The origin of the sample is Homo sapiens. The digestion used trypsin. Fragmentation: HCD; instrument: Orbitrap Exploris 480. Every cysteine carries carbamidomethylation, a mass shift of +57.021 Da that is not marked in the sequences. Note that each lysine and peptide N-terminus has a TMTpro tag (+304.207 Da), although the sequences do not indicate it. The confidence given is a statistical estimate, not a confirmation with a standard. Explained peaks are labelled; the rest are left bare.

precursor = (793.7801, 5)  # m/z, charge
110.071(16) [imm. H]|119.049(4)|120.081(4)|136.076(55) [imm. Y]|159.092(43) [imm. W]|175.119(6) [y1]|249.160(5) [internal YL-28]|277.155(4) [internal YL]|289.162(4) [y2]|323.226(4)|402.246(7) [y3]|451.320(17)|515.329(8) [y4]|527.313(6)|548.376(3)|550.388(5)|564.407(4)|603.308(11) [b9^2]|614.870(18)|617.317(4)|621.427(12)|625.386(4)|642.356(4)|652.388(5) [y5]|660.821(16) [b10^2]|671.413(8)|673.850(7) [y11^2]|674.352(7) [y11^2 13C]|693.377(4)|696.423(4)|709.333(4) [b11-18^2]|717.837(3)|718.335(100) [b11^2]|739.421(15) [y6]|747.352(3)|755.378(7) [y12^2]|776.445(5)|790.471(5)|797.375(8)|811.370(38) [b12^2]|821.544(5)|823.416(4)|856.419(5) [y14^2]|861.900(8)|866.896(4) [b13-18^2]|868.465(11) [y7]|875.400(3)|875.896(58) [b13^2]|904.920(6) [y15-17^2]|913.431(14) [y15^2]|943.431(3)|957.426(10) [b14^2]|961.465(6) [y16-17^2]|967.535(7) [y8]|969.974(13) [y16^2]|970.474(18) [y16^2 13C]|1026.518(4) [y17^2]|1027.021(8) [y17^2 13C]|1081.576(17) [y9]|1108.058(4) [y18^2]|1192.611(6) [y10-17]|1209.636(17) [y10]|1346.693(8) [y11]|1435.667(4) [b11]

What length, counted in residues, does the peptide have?
Its length is 31 residues.

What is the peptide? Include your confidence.
ARPSETGSDDDWEYLLNSDYHQNVESHLLNR
Estimated confidence: confident, 99%